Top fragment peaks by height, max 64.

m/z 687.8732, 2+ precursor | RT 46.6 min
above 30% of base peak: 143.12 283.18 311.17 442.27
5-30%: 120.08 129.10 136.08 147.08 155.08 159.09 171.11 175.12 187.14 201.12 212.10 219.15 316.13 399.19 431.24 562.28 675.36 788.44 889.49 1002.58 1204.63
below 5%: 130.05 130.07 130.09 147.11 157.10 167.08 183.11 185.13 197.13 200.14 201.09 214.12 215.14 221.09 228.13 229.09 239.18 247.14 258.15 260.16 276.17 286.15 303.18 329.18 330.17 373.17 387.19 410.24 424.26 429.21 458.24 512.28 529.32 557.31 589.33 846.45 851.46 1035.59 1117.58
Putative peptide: AVSDLTLLMQQR [0.99]
Monoisotopic mass: 1373.7337 Da | Precursor mass error: -1.3 ppm | Bond coverage: 10 of 11 | Protein: Cytochrome P450 4B1 (Cyp4b1, Q64462) | Neutral mass: 1373.732 Da | Order not shown by the fragments: A1-V2
Explained peaks: 175.12 (y1) | 303.18 (y2) | 431.24 (y3) | 562.28 (y4) | 675.36 (y5) | 788.44 (y6) | 889.49 (y7) | 1002.58 (y8) | 1204.63 (y10) | 171.11 (b2) | 258.15 (b3) | 373.17 (b4) | 286.15 (y2-NH3) | 143.12 (a2) | 330.17 (internal DLT)

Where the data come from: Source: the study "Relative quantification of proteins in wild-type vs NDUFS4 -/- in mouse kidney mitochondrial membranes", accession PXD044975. The sample was sourced from Mus musculus. Protein digestion was performed with trypsin. Spectra were acquired by HCD fragmentation; the instrument was Q Exactive HF.